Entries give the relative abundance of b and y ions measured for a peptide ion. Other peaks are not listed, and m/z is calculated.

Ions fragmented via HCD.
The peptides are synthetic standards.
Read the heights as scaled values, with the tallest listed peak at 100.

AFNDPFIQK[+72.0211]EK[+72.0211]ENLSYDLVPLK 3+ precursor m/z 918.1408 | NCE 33
147.113 15 y1
219.113 12 b2
260.197 9 y2
333.156 4 b3
357.250 100 y3
448.183 14 b4
456.318 11 y4
545.235 2 b5
569.402 5 y5
684.429 7 y6
692.304 10 b6
805.388 18 b7
847.492 9 y7
910.488 3 y14^2+
933.446 7 b8
934.524 23 y8
1047.609 6 y9
1133.563 6 b9
1161.651 11 y10
1262.605 4 b10
1290.694 7 y11
1462.721 1 b11
1490.810 4 y12
1591.764 1 b12
1619.853 2 y13
1818.891 1 b14
1819.969 1 y14
1948.027 1 y15

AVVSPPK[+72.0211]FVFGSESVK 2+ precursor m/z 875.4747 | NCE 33
147.113 37 y1
171.113 41 b2
246.181 13 y2
270.181 25 b3
357.213 6 b4
606.309 7 y6
648.845 23 y11^2+
697.372 100 y12^2+
753.378 14 y7
852.446 8 y8
999.515 17 y9
1296.683 36 y11
1393.736 52 y12
1480.768 17 y13

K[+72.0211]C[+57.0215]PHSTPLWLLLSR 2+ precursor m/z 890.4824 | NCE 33
175.119 27 y1
262.151 12 y2
375.235 10 y3
488.319 18 y4
601.403 9 y5
661.883 36 y11^2+
710.409 36 y12^2+
787.482 11 y6
997.619 100 y8
1098.667 41 y9
1185.699 91 y10
1322.758 19 y11
1419.811 85 y12

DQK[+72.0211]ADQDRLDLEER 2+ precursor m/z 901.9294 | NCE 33
175.119 46 y1
244.093 9 b2
304.162 61 y2
433.204 5 y3
444.209 20 b3
465.754 28 y7^2+
515.246 6 b4
523.267 4 y8^2+
546.288 69 y4
587.297 88 y9^2+
630.273 4 b5
644.810 8 y10^2+
661.315 8 y5
680.329 8 y11^2+
774.399 10 y6
780.387 8 y12^2+
844.416 100 y13^2+
873.358 4 b7
930.500 10 y7
1142.544 11 b9
1257.571 53 b10
1370.655 4 b11
1499.697 27 b12
1628.740 21 b13

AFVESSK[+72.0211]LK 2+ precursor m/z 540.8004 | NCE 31
147.113 14 y1
219.113 100 b2
260.197 10 y2
318.181 10 b3
431.748 2 y7^2+
447.224 2 b4
460.313 7 y3
505.282 4 y8^2+
547.345 14 y4
621.288 1 b6
634.377 59 y5
763.420 88 y6
821.404 1 b7
862.488 79 y7
934.488 1 b8
1009.556 3 y8

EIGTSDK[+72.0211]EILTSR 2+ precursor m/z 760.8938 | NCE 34
175.119 28 y1
243.134 19 b2
262.151 24 y2
300.155 5 b3
363.199 59 y3
476.283 78 y4
560.796 2 y9^2+
589.367 56 y5
718.409 62 y6
918.525 50 y7
1033.552 49 y8
1120.584 87 y9
1221.632 21 y10
1278.654 100 y11

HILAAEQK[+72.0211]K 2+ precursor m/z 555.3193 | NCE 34
147.113 25 y1
251.150 54 b2
318.179 3 b6^2+
347.229 32 y2
364.234 6 b3
435.271 8 b4
475.287 6 y3
506.309 5 b5
604.330 7 y4
635.351 7 b6
675.367 14 y5
746.404 29 y6
763.410 11 b7
859.488 100 y7
963.526 12 b8
972.572 27 y8

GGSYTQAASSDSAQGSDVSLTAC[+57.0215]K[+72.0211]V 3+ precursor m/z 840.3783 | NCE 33
202.082 13 b3
318.202 100 y2
425.721 19 y7^2+
466.193 18 b5
665.289 28 b7
668.824 34 y12^2+
736.326 49 b8
823.358 23 b9
1336.641 20 y12

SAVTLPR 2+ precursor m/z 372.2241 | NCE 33
159.076 30 b2
175.119 24 y1
258.145 6 b3
272.172 24 y2
293.190 1 y5^2+
359.193 1 b4
385.256 23 y3
486.303 100 y4
585.372 51 y5
656.409 3 y6

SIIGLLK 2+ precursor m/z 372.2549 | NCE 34
147.113 86 y1
201.123 1 b2
260.197 32 y2
314.207 69 b3
371.229 100 b4
430.302 90 y4
484.313 15 b5

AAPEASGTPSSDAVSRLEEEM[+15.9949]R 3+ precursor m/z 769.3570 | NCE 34
143.081 5 b2
175.119 28 y1
240.134 6 b3
322.154 13 y2
369.177 13 b4
440.214 6 b5
451.197 6 y3
580.240 6 y4
618.306 29 y10^2+
762.852 4 y13^2+
811.378 89 y14^2+
861.902 13 y15^2+
890.413 41 y16^2+
928.437 13 b19^2+
933.929 65 y17^2+
969.447 100 y18^2+
992.958 13 b20^2+
1033.968 48 y19^2+
1082.495 18 y20^2+

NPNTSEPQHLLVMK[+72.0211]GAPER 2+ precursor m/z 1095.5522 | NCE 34
175.119 19 y1
212.103 24 b2
326.146 9 b3
401.214 21 y3
427.194 10 b4
472.251 9 y4
529.273 27 y5
643.268 9 b6
661.866 6 y11^2+
729.389 17 y6
774.422 14 y13^2+
860.429 46 y7
882.459 6 y15^2+
932.983 6 y16^2+
959.498 45 y8
990.004 6 y17^2+
1005.438 5 b9
1038.531 13 y18^2+
1072.582 60 y9
1118.522 7 b10
1185.666 42 y10
1322.725 32 y11
1330.675 6 b12
1450.783 6 y12
1547.836 100 y13
1676.879 14 y14
1763.911 14 y15
1864.959 7 y16
1979.001 4 y17

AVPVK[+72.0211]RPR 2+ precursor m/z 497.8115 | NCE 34
171.113 7 b2
175.119 3 y1
268.166 1 b3
272.172 4 y2
364.232 1 y5^2+
412.759 100 y6^2+
428.273 1 y3
462.293 5 y7^2+
628.389 2 y4
723.451 1 b6
727.457 2 y5
820.504 1 b7
824.510 27 y6

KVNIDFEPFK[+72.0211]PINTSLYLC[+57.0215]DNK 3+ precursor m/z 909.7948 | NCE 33
147.113 75 y1
261.156 17 y2
359.200 16 b6^2+
455.298 17 b4
717.393 18 b6
846.436 100 b7
1090.557 33 b9
1290.673 54 b10
1437.704 18 y12